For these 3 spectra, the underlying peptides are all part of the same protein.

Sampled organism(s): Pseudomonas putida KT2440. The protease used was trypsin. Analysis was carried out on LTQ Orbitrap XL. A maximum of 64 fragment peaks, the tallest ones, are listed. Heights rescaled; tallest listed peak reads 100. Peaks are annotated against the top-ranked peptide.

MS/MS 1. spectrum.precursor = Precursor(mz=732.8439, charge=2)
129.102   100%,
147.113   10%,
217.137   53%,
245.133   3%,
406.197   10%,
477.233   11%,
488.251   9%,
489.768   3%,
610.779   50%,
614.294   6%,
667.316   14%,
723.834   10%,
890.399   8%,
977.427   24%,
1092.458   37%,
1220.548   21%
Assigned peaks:
147.113: y1 +K
406.197: y4 +GSD
477.233: y5 +A
614.294: y6 +H
890.399: y8 +FE
977.427: y9 +S
1092.458: y10 +D
1220.548: y11 +K
610.779: y11^2+
667.316: y12^2+ +L
245.133: b2 +ML
488.251: b4 +KD
129.102: y1-H2O
217.137: a2
723.834: precursor-H2O^2+
Peptide call: MLKDSFEHAGSDK (prob. 99%)

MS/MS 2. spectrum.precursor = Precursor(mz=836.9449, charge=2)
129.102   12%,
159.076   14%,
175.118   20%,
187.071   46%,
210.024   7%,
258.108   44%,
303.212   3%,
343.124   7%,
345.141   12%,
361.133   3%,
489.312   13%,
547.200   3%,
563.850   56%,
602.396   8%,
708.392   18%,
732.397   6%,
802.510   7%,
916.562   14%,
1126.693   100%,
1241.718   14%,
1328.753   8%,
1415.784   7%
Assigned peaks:
175.118: y1 +R
303.212: y2 +K
489.312: y4 +SV
602.396: y5 +L
802.510: y7 +TV
916.562: y8 +N
1126.693: y10 +PL
563.850: y10^2+
1241.718: y11 +D
1328.753: y12 +S
1415.784: y13 +S
708.392: y13^2+
187.071: b2 +DA
258.108: b3 +A
345.141: b4 +S
547.200: b6 +SD
159.076: a2
361.133: ASSD internal
Peptide call: DAASSDPLNTVLSVKR (prob. 99%)

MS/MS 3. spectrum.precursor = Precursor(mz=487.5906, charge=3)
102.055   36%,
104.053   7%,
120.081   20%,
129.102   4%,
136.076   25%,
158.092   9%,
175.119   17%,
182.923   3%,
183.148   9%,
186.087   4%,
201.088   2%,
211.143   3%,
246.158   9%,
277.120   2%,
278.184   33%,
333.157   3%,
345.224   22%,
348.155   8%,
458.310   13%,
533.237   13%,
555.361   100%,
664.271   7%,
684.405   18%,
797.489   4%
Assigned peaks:
175.119: y1 +R
246.158: y2 +A
345.224: y3 +V
458.310: y4 +L
555.361: y5 +P
278.184: y5^2+
684.405: y6 +E
797.489: y7 +I
186.087: b2 +NA
333.157: b3 +F
533.237: b5 +EA
664.271: b6 +M
158.092: a2
183.148: PL-CO internal
201.088: EA internal
211.143: PL internal
277.120: FE internal
348.155: AFE internal
102.055: imm. E
104.053: imm. M
120.081: imm. F
Peptide call: NAFEAMIEPLVAR (prob. 99%)

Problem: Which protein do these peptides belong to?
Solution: Chaperone protein HscA homolog (hscA, Q88PK4).

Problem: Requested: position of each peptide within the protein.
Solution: DAASSDPLNTVLSVKR (72-87), NAFEAMIEPLVAR (298-310), MLKDSFEHAGSDK (513-525).

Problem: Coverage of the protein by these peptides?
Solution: They account for 42 of the protein's 620 residues (7%).